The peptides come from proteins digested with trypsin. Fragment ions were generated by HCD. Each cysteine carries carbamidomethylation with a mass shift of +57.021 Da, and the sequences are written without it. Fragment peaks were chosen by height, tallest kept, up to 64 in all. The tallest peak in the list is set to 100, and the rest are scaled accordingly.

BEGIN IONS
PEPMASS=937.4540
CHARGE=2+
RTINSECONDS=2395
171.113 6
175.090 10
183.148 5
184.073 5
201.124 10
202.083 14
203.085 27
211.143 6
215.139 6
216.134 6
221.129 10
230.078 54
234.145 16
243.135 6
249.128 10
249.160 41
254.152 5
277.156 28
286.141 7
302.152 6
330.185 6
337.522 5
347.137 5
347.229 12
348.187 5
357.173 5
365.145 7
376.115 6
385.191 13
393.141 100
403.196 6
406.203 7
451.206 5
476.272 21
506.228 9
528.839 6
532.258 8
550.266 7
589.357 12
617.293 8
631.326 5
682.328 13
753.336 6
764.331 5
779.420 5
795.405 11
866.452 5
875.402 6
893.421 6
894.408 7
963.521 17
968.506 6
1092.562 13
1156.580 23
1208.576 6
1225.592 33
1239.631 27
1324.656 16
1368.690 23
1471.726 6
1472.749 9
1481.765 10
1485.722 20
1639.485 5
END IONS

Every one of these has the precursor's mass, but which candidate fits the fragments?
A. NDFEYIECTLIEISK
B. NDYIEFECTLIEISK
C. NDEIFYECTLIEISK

B.

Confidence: 99%
Identified fragments: 201.12 is IS internal, 202.08 is a2, 215.14 is TL internal, 216.13 is y2-H2O, 230.08 is b2, 234.15 is y2, 243.14 is IE internal, 249.16 is YI-CO internal, 277.16 is YI internal, 347.23 is y3, 365.15 is a3, 376.12 is b3-NH3, 393.14 is b3, 476.27 is y4, 506.23 is b4, 589.36 is y5, 764.33 is b6-H2O, 963.52 is y8, 1092.56 is y9, 1239.63 is y10, 1481.77 is y12
Probable second peptide in the scan: MAVTFVGNSTAIQEMFK (2+), giving 203.09 is b2, 302.15 is b3, 682.33 is y5, 795.41 is y6, 866.45 is y7, 1225.59 is y11, 1324.66 is y12, 1471.73 is y13